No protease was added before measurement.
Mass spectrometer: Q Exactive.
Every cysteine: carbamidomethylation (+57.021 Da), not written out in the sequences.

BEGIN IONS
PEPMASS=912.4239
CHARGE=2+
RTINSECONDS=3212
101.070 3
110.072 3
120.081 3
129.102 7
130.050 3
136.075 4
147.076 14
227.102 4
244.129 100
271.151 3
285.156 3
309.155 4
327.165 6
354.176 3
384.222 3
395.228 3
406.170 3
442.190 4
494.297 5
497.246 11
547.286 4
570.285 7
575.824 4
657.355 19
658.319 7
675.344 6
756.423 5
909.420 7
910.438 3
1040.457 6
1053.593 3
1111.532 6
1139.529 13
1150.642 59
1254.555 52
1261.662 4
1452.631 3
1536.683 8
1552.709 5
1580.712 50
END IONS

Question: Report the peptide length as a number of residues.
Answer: 15 residues in total.

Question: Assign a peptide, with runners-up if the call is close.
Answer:
1. RNPEPWEMVDPTQPQ (99%)

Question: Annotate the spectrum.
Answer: {"y1": 147.08, "y2": 244.13, "y5": 570.29, "b2": 271.15, "b4": 497.25, "b7": 909.42, "b8": 1040.46, "b9": 1139.53, "b10": 1254.56, "b13": 1580.71, "y1-NH3": 130.05, "y2-NH3": 227.10, "y3-H2O": 354.18, "a9": 1111.53, "a13": 1552.71, "int(PTQ-H2O)": 309.16, "int(PTQ)": 327.17, "int(DPTQ)": 442.19, "immonium Q": 101.07}

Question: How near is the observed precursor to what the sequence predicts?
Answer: The m/z should be 912.4227 in theory, so the error is +1.3 ppm.

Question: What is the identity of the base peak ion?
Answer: Assignment for m/z 244.129: y2, i.e. the last 2 residues (PQ), charge 1+.

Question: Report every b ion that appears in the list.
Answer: b2, b4, b7, b8, b9, b10 and b13.

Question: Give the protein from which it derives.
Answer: Normal mucosa of esophagus-specific gene 1 protein (Nmes1, Q810Q5), residues 46 to 60.